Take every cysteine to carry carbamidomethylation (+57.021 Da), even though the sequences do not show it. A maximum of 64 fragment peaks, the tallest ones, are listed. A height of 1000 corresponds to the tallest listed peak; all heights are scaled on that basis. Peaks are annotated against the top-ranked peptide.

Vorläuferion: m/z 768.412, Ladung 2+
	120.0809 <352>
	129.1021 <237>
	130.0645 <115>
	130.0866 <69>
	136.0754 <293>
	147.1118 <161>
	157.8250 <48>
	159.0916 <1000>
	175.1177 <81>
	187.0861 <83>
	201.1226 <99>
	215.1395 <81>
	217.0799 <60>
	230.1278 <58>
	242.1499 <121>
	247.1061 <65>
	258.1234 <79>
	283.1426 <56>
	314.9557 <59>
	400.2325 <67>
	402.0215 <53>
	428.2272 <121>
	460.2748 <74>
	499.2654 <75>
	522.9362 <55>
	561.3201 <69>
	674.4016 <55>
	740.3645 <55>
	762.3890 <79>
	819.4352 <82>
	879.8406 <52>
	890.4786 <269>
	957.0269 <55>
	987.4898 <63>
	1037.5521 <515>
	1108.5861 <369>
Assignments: y1+ 147.1118; y4+ 460.2748; y5+ 561.3201; y6+ 674.4016; y8+ 890.4786; y9+ 1037.5521; y10+ 1108.5861; b3+ 242.1499; b4+ 428.2272; b5+ 499.2654; y1-H2O+ 129.1021; y1-NH3+ 130.0866; a4+ 400.2325; IT internal 215.1395; SE internal 217.0799; WA-CO internal 230.1278; WA internal 258.1234; imm(F) 120.0809; imm(W) 159.0916
Peptide call: AGLWAFSEITEAIK (secure)
Modified residues: none
Calculated monoisotopic mass: 1534.8031 Da
Cleavages seen: 8 of 13
Precursor neutral mass: 1534.809 Da

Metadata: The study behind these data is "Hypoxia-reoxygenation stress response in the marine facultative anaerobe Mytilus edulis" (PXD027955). The sample comes from Mytilus edulis. The sample was digested using trypsin. What were the spectra measured on? Q Exactive.